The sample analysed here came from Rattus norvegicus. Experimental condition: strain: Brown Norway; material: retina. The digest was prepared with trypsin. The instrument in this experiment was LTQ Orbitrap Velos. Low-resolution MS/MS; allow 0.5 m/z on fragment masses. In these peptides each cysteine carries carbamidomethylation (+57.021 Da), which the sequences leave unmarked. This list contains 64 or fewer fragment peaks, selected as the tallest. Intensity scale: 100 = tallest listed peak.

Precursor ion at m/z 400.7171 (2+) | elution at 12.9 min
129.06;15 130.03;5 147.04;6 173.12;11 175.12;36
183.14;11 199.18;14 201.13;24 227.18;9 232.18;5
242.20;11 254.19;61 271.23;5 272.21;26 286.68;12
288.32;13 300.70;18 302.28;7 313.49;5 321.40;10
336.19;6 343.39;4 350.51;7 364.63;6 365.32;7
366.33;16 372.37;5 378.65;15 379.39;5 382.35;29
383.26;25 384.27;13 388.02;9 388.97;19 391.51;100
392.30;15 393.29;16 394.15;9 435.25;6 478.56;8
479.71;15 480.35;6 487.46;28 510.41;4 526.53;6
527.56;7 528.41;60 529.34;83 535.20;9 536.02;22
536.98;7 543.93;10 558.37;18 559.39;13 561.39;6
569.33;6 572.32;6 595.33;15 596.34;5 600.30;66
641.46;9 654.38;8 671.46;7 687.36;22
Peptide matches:
* ISAPQER, probability 60%
Matched peaks:
129.06;15(unknown) 130.03;5(unknown) 147.04;6(unknown) 173.12;11(a2) 175.12;36(y1)
183.14;11(b2-H2O) 199.18;14(unknown) 201.13;24(b2) 227.18;9(unknown) 232.18;5(unknown)
242.20;11(unknown) 254.19;61(b3-H2O) 271.23;5(unknown) 272.21;26(b3) 286.68;12(unknown)
288.32;13(unknown) 300.70;18(y5++) 302.28;7(unknown) 313.49;5(unknown) 321.40;10(unknown)
336.19;6(unknown) 343.39;4(unknown) 350.51;7(unknown) 364.63;6(unknown) 365.32;7(unknown)
366.33;16(unknown) 372.37;5(unknown) 378.65;15(unknown) 379.39;5(unknown) 382.35;29(unknown)
383.26;25(unknown) 384.27;13(unknown) 388.02;9(unknown) 388.97;19(unknown) 391.51;100(precursor-H2O++)
392.30;15(unknown) 393.29;16(unknown) 394.15;9(unknown) 435.25;6(unknown) 478.56;8(unknown)
479.71;15(unknown) 480.35;6(b5-NH3) 487.46;28(unknown) 510.41;4(unknown) 526.53;6(unknown)
527.56;7(unknown) 528.41;60(unknown) 529.34;83(y4) 535.20;9(unknown) 536.02;22(unknown)
536.98;7(unknown) 543.93;10(unknown) 558.37;18(unknown) 559.39;13(unknown) 561.39;6(unknown)
569.33;6(unknown) 572.32;6(unknown) 595.33;15(unknown) 596.34;5(unknown) 600.30;66(y5)
641.46;9(unknown) 654.38;8(unknown) 671.46;7(unknown) 687.36;22(y6)